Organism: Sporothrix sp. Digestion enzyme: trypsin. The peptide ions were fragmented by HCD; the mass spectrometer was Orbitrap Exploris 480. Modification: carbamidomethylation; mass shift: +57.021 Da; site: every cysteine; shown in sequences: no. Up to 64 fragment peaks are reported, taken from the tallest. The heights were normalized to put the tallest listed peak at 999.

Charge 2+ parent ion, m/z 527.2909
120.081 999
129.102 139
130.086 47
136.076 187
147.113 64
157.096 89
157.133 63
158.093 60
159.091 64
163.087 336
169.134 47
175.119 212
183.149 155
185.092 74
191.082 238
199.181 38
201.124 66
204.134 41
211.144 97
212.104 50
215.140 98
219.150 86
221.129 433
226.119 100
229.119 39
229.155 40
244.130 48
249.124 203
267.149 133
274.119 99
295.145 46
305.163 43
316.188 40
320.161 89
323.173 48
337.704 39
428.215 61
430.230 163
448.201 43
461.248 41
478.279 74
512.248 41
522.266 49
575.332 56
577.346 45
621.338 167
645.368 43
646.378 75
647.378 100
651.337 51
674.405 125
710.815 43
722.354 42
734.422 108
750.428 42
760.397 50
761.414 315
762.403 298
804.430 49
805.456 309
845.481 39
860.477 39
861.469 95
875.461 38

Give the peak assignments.
175.119 y1
522.266 y4
621.338 y5
734.422 y6
805.456 y7
249.124 b2
320.161 b3
158.093 y1-NH3
305.163 y2-NH3
221.129 a2
120.081 F immonium

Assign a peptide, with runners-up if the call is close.
TFAIVEAFR - secure, 99%

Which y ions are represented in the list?
y1, y4, y5, y6 and y7.

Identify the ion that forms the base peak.
That's F immonium at m/z 120.081, in other words the immonium ion of phenylalanine.

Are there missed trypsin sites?
It has none.